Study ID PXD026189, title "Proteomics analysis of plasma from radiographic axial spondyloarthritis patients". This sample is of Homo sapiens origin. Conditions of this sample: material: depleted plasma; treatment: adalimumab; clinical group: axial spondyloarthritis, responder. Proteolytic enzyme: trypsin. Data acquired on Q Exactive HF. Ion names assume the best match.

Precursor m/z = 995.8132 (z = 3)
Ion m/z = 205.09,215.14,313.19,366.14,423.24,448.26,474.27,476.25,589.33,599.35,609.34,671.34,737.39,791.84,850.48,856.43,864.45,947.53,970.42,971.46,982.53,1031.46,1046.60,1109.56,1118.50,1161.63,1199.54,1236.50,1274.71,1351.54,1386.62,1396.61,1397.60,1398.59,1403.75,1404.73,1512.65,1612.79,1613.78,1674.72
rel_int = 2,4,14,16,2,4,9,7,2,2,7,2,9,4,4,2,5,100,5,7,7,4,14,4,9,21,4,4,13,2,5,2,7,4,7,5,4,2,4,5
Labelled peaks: {"423.24": "y3", "609.34": "y5", "737.39": "y6", "850.48": "y7", "947.53": "y8", "474.27": "y8^2+", "1046.60": "y9", "1161.63": "y10", "1274.71": "y11", "1403.75": "y12", "313.19": "b3", "476.25": "b4", "589.33": "b5", "1397.60": "b11", "791.84": "b13^2+", "970.42": "b16^2+", "448.26": "a4"}
Top hit: AQLYIDC[Carbamidomethyl]EKM[Oxidation]ENAELDVPIQSVFTR [99%]
PTMs: carbamidomethylation on C7 and oxidation on M10
Calculated monoisotopic mass: 2984.4260 Da
Backbone bonds with an ion: 13 of 24
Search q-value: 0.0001
Source protein: Thrombospondin-1 (THBS1, P07996)
Species: Homo sapiens
Observed mass: 2984.418 Da